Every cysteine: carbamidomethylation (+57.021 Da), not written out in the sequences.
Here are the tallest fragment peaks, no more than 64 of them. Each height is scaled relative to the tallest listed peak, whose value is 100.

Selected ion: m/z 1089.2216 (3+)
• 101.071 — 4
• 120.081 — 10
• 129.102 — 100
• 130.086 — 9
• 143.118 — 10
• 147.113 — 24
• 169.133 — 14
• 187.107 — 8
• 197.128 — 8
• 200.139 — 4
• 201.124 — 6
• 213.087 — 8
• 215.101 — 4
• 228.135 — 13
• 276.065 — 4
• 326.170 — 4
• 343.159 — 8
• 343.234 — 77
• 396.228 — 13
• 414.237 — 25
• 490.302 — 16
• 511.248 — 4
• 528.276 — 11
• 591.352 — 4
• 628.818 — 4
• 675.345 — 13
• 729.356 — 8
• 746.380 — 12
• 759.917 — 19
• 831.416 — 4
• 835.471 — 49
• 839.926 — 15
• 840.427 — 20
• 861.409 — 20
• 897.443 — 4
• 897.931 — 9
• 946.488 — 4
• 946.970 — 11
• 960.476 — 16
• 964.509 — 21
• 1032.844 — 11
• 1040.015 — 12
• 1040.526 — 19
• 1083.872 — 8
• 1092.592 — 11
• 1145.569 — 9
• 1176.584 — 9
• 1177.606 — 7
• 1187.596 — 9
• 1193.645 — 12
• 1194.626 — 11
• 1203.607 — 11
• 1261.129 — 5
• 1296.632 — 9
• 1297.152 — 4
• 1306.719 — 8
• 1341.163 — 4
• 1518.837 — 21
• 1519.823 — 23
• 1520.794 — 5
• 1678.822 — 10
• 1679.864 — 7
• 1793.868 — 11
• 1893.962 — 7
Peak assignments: 129.102 = y1-H2O | 343.234 = y3 | 835.471 = y7 | 414.237 = b4 | 147.113 = y1 | 1518.837 = y13 | 964.509 = y8 | 840.427 = y14^2+ isotope | 861.409 = b8 | 759.917 = y13^2+ | 960.476 = b9 | 490.302 = y4 | 839.926 = y14^2+ | 169.133 = int. PV-CO | 675.345 = b6 | 228.135 = int. VQ | 396.228 = b4-H2O | 1193.645 = y10 | 746.380 = b7 | 1040.015 = y18^2+ | 1092.592 = y9 | 1194.626 = y21-NH3^2+ | 528.276 = b5 | 1793.868 = y15 | 946.970 = y16^2+ | 143.118 = a2 | 120.081 = imm(F) | 1678.822 = y14 | 130.086 = y1-NH3 | 1187.596 = b11 | 213.087 = int. PD | 187.107 = int. VS | 197.128 = int. PV | 343.159 = int. DVQ | 1306.719 = y11 | 729.356 = b7-NH3 | 511.248 = b5-NH3 | 200.139 = int. VQ-CO | 326.170 = int. PDL | 831.416 = y14-NH3^2+ | 101.071 = imm(Q) | 946.488 = y8-H2O | 628.818 = b12-H2O^2+ | 215.101 = int. DV | 897.443 = y15^2+ | 276.065 = int. DC | 591.352 = y5
Potential peptides:
1. GLKDNFADVQVSVVDCPDLTKEPFTFPVK: 99%
Modifications: only the fixed ones | Share of listed intensity explained: 82% | Bond coverage: 20 of 28 | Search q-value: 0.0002 | Observed mass: 3264.643 Da | Residues the ladder does not order: G1-D4, Q10-V11, S12-V13, P17-D18, P23-F24, P27-V28

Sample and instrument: Source organism: Homo sapiens. Sample details: run type: fraction series; material: kidney cortex biopsy, pooled; fraction: gel slice 16. Protease for the digest: trypsin. Acquisition was done on Q Exactive HF.